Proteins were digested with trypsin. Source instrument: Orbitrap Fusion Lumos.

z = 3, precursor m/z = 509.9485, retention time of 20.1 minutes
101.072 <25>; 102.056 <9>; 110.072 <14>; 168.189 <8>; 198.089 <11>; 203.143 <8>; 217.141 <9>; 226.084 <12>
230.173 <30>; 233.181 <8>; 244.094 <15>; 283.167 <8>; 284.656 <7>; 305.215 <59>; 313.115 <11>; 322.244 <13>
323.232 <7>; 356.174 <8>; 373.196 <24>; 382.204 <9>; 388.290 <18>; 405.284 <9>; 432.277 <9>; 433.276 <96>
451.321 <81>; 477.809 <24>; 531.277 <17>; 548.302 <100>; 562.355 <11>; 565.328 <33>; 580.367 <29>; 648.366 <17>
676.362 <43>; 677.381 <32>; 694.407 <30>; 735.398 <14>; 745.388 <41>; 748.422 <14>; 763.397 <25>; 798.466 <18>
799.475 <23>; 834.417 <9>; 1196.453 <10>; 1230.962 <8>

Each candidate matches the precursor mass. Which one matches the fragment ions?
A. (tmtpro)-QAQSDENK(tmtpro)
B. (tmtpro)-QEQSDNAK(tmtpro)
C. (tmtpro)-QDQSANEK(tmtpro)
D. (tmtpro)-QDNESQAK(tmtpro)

C
b and y ions matched in the spectrum: 4 for A, 2 for B, 7 for C and 3 for D.

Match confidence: firm, 99%
Peak labels: 101.072 Q immonium, 102.056 E immonium, 244.094 internal DQ, 305.215 whole tag, 405.284 a1+, 433.276 b1+, 451.321 y1+, 531.277 b2-NH3+, 548.302 b2+, 562.355 y2-H2O+, 580.367 y2+, 648.366 a3+, 676.362 b3+, 677.381 y3-NH3+, 694.407 y3+, 735.398 a4+, 745.388 b4-H2O+, 748.422 y4-NH3+, 763.397 b4+